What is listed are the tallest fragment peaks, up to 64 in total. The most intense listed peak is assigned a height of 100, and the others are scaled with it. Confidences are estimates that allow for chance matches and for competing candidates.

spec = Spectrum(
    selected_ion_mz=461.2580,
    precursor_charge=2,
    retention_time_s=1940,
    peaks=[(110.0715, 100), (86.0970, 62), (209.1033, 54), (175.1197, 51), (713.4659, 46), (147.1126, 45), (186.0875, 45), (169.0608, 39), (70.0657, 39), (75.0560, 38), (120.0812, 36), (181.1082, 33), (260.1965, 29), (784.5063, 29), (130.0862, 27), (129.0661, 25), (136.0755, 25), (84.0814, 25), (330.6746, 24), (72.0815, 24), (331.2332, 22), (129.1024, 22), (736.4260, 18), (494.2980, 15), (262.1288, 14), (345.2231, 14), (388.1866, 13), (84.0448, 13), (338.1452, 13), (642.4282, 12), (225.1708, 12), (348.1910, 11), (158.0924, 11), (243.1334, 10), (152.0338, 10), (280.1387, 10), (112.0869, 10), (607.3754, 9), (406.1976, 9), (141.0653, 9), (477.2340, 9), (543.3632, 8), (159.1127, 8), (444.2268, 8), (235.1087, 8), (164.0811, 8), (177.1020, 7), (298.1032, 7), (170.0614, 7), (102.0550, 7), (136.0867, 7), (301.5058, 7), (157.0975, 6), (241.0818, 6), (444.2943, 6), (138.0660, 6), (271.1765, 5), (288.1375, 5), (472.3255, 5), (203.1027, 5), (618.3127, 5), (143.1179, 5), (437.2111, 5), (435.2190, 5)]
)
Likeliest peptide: GQELYAIK [firm, 99%]
Formula: C42H68N10O13; Intensity explained: 38%; Protein: ABC transporter ATP-binding protein (OGH68_23885, A0ABY6IB22); Protein positions: 285-292; Precursor neutral mass: 920.501 Da
Peak labels: 86.0970 immonium L/I, 147.1126 y1, 186.0875 b2, 169.0608 b2-17, 260.1965 y2, 130.0862 y1-17, 136.0755 immonium Y, 84.0814 immonium K-17, 331.2332 y3, 129.1024 y1-18, 736.4260 y6, 494.2980 y4, 388.1866 internal-ELY-18, 84.0448 immonium E-18, 348.1910 internal-LYA, 158.0924 a2, 607.3754 y5, 406.1976 internal-ELY, 477.2340 internal-ELYA, 298.1032 b3-17, 102.0550 immonium E

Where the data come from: This sample is of Streptomyces peucetius subsp. caesius origin. Enzyme used for proteolysis: trypsin. Measured on Q Exactive HF (HCD).